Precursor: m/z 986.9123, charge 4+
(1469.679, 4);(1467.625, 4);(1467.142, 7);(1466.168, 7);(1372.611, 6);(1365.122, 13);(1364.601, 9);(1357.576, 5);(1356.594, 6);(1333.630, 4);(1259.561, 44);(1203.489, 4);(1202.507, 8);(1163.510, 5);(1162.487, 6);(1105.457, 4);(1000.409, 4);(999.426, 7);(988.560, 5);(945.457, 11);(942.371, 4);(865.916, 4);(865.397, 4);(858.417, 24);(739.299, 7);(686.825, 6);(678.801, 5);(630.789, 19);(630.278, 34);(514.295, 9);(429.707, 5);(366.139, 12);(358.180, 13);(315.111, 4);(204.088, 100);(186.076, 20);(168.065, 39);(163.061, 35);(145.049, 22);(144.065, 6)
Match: N(HexNAc2Hex5)ETQHEPYPLM(ox)LPGC(cam)SPSC(cam)PLER
Probability: 90%
Chemical formula: C161H254N34O74S3
Bonds covered: 9 of 22
Neutral mass: 3943.620 Da
Explained peaks:
HexNAc fragment oxonium: 144.065
HexNAc-2H2O oxonium: 168.065
HexNAc-H2O oxonium: 186.076
HexNAc oxonium: 204.088
internal PGC(cam): 315.111
internal PLM(ox): 358.180
HexHexNAc oxonium: 366.139
y7(2+): 429.707
y4: 514.295
y11(2+): 630.278
b11(2+): 678.801
y12(2+): 686.825
b6: 739.299
y7: 858.417
y15(2+): 865.397
y8: 945.457
b8: 999.426
y9: 1105.457
y10: 1162.487
y11: 1259.561
b11: 1356.594
Y0(2+): 1364.601
y12: 1372.611
Y1(2+): 1466.168
b12: 1469.679

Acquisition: organism=Homo sapiens. Sample conditions: material: whole ejaculate; clinical group: healthy normozoospermic fertile. The proteins underwent trypsin digestion. The instrument in this experiment was Q Exactive HF.